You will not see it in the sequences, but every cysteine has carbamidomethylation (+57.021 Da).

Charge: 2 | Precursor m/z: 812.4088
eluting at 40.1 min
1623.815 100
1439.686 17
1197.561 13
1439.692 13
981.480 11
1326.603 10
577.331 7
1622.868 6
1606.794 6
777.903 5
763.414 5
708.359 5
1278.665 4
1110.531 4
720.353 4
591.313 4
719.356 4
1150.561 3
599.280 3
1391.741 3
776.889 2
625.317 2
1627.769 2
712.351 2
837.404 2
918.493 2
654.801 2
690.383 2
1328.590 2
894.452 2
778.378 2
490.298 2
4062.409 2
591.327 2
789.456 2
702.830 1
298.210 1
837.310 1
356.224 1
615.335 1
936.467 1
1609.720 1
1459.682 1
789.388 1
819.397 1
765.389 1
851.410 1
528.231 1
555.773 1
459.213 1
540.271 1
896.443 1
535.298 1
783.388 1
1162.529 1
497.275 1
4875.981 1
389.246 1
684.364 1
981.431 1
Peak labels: y3+ +NKK at 389.25, y4+ +T at 490.30, y5+ +S at 577.33, y6+ +W at 763.41, y7+ +M at 894.45, y8+ +S at 981.48, y9+ +E at 1110.53, y9++ at 555.77, y10+ +S at 1197.56, y10++ at 599.28, y11+ +E at 1326.60, y12+ +L at 1439.69, y12++ at 720.35, y13++ +L at 776.89, b3+ +ALL at 298.21, y11-H2O++ at 654.80, b6-H2O+ at 625.32, b7-H2O+ at 712.35, b13-H2O+ at 1459.68, parent+ at 1623.82, LESE internal at 459.21
Match: ALLESESMWSTNKK
Match probability: 0.99
Error: +3.5 ppm; Intensity explained: 67%; Bond coverage: 11 of 13; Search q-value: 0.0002; Measured neutral mass: 1622.803 Da

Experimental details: This one is from Adineta vaga. Sample conditions: material: whole animal soluble protein extract. Digestion of the proteins employed trypsin. Recorded on timsTOF Pro.